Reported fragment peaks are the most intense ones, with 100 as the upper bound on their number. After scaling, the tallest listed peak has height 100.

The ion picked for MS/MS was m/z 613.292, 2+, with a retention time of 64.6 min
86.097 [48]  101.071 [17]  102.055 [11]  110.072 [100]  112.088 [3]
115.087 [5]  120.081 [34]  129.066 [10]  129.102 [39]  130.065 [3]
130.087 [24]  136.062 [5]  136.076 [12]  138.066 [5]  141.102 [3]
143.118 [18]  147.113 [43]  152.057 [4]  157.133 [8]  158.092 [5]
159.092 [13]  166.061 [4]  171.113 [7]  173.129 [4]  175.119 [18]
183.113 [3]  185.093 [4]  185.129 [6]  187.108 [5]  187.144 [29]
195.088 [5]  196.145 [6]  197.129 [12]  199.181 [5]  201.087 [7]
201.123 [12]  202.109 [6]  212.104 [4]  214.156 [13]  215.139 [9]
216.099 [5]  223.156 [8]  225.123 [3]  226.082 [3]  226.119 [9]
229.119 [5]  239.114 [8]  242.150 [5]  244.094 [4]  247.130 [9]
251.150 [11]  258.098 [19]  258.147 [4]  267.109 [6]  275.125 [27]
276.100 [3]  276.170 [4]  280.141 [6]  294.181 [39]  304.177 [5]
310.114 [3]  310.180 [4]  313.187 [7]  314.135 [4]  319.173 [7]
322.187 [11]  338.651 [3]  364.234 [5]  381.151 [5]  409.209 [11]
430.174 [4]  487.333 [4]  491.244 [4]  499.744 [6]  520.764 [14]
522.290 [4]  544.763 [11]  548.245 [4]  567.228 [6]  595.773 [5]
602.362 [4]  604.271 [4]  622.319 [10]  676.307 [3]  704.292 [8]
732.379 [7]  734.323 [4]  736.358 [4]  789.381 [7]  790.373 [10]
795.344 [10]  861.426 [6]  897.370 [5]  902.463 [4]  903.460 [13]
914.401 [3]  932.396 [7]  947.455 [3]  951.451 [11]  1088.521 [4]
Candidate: HHGDAWIDFK (prob. 99%)
Mods: none
Formula: C57H76N16O15
Share of listed intensity explained: 46%
Cleavages seen: 6 of 9
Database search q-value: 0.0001
Protein match: Reticulon-like protein (ret-1, G5EDI2)
Location: 3089-3098
Protein's organism: Caenorhabditis elegans
Measured neutral mass: 1224.569 Da
Peak identities: imm H at 110.07, imm L/I at 86.10, y1 at 147.11, y1-H2O at 129.10, y2 at 294.18, imm F at 120.08, b2 at 275.13, y1-NH3 at 130.09, imm W at 159.09, y3 at 409.21, y8 at 951.45, y9++ at 544.76, a2 at 247.13, b6 at 704.29, b8 at 932.40, HGDA internal at 381.15, GDAW internal at 430.17, y2-H2O at 276.17, GDA internal at 244.09, y9 at 1088.52, b3-H2O at 314.14, y4 at 522.29, HGD internal at 310.11, b8-H2O at 914.40

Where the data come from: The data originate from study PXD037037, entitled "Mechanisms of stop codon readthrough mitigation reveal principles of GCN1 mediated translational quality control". Species listed for the study: Caenorhabditis elegans and Homo sapiens. Protease used: trypsin. The instrument was Q Exactive HF, and the fragmentation method was HCD.